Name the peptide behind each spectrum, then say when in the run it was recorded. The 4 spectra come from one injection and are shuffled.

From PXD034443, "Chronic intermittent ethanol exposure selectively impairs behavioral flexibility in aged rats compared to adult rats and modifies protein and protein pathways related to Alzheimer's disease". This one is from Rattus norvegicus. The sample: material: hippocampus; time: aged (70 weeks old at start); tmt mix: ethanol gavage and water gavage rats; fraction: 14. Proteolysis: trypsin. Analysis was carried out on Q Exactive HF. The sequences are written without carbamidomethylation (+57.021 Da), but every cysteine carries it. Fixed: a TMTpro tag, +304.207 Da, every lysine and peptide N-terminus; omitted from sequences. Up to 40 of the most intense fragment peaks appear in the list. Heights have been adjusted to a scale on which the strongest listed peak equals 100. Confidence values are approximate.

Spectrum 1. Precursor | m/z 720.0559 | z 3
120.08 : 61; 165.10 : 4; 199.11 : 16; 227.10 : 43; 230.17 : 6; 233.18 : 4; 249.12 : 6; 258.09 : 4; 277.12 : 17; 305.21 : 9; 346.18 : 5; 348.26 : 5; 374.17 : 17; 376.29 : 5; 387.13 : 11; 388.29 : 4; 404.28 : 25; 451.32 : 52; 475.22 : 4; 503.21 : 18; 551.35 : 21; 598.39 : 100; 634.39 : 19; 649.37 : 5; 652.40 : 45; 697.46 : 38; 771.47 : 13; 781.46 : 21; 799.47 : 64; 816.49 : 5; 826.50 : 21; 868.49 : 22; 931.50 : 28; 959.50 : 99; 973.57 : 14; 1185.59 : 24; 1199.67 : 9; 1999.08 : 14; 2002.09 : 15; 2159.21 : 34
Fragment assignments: 451.32 is y1, 598.39 is y2, 697.46 is y3, 826.50 is y4, 973.57 is y5, 1199.67 is y7, 404.28 is b1, 551.35 is b2, 652.40 is b3, 799.47 is b4, 959.50 is b5, 1185.59 is b7, 634.39 is b3-H2O, 781.46 is b4-H2O, 376.29 is a1, 771.47 is a4, 931.50 is a5, 199.11 is internal PE-CO, 227.10 is internal PE, 249.12 is internal FT, 258.09 is internal CP, 277.12 is internal EF, 374.17 is internal PEF, 387.13 is internal CPE, 503.21 is internal PEFE, 120.08 is imm(F), 305.21 is tag ion
Best candidate: VFTFCPEFEVFK (near certain)
tR = 98.2 min

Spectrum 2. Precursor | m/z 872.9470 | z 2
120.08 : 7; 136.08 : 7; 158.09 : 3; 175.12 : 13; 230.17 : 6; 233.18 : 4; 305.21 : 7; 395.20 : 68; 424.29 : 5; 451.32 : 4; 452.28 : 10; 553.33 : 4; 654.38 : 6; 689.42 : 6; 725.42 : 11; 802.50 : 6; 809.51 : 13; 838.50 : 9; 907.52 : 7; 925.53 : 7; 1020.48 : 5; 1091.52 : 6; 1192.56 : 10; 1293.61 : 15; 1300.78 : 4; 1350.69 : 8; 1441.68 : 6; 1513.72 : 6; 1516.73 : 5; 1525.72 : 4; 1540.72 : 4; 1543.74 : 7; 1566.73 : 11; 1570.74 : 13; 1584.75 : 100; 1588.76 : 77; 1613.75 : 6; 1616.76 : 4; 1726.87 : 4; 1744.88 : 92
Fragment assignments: 175.12 is y1, 395.20 is y3, 1020.48 is y8, 1091.52 is y9, 1192.56 is y10, 1293.61 is y11, 452.28 is b1, 553.33 is b2, 654.38 is b3, 725.42 is b4, 838.50 is b5, 925.53 is b6, 1350.69 is b9, 158.09 is y1-NH3, 907.52 is b6-H2O, 424.29 is a1, 1744.88 is precursor, 120.08 is imm(F), 136.08 is imm(Y), 305.21 is tag ion
Best candidate: FTTALSFYDGYR (near certain)
tR = 84.2 min

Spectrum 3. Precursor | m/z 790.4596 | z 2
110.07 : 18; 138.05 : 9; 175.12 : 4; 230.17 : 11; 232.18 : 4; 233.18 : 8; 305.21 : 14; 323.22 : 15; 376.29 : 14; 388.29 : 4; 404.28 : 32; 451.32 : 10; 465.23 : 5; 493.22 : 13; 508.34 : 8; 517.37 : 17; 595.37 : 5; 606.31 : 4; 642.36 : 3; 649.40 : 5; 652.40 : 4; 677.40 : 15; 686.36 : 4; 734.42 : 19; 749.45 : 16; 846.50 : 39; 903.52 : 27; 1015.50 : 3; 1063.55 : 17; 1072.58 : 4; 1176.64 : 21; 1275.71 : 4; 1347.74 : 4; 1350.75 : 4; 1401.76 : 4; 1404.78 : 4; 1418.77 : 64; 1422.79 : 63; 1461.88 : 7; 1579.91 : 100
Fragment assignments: 451.32 is y1, 508.34 is y2, 595.37 is y3, 652.40 is y4, 749.45 is y5, 846.50 is y6, 903.52 is y7, 1063.55 is y8, 1176.64 is y9, 404.28 is b1, 517.37 is b2, 677.40 is b3, 734.42 is b4, 1072.58 is b8, 376.29 is a1, 649.40 is a3, 1579.91 is precursor, 305.21 is tag ion
Best candidate: VLCGPPGSGK (near certain)
tR = 50.6 min

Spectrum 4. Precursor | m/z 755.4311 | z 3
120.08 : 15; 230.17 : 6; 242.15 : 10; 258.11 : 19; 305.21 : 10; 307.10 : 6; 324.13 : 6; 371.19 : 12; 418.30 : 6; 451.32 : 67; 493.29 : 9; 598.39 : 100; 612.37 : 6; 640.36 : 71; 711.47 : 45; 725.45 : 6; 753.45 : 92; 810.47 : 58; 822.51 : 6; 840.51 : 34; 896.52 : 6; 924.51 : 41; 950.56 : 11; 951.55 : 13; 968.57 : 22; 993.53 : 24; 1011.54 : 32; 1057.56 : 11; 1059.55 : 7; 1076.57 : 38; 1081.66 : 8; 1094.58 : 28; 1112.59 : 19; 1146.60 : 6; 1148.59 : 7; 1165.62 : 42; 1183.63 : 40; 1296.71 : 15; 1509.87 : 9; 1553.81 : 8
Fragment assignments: 451.32 is y1, 598.39 is y2, 711.47 is y3, 840.51 is y4, 968.57 is y5, 1081.66 is y6, 493.29 is b2, 640.36 is b3, 753.45 is b4, 810.47 is b5, 924.51 is b6, 1011.54 is b7, 1112.59 is b8, 1183.63 is b9, 1296.71 is b10, 1553.81 is b12, 822.51 is y4-H2O, 950.56 is y5-H2O, 951.55 is y5-NH3, 993.53 is b7-H2O, 1094.58 is b8-H2O, 1165.62 is b9-H2O, 612.37 is a3, 725.45 is a4, 896.52 is a6, 242.15 is internal IQ, 258.11 is internal QE, 371.19 is internal IQE, 120.08 is imm(F), 305.21 is tag ion
Best candidate: STFIGNSTAIQELFK (near certain)
tR = 92.7 min